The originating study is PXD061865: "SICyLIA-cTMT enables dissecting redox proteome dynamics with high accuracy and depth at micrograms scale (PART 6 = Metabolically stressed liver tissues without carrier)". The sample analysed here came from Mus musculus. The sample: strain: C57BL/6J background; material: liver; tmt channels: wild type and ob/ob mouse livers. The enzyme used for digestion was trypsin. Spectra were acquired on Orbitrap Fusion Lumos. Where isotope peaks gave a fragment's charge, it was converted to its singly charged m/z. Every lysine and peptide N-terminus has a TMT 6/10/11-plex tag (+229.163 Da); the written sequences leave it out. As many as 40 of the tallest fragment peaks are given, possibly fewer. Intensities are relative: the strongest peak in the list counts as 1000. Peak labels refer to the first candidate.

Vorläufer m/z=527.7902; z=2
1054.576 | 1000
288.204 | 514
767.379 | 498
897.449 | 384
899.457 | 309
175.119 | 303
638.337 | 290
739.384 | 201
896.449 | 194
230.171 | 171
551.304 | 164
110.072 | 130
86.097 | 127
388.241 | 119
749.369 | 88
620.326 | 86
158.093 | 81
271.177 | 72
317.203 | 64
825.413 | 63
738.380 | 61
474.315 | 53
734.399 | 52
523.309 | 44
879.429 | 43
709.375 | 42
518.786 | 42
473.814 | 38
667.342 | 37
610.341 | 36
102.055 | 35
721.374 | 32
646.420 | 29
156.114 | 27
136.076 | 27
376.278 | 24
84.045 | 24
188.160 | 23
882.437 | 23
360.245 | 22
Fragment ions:
y(1): 175.119
y(2): 288.204
y(5): 667.342
y(6): 738.380
b(1): 317.203
b(2): 388.241
b(3): 551.304
b(4): 638.337
b(5): 767.379
y(1)-NH3: 158.093
y(2)-NH3: 271.177
b(4)-H2O: 620.326
b(5)-H2O: 749.369
a(2): 360.245
a(3): 523.309
a(4): 610.341
a(5): 739.384
p-H2O^2: 518.786
p: 1054.576
imm(L/I): 86.097
imm(Y): 136.076
cleaved tag: 230.171
First choice: SAYSQ[Deamidated]IR, probability 99%
Protein's organism: Mus musculus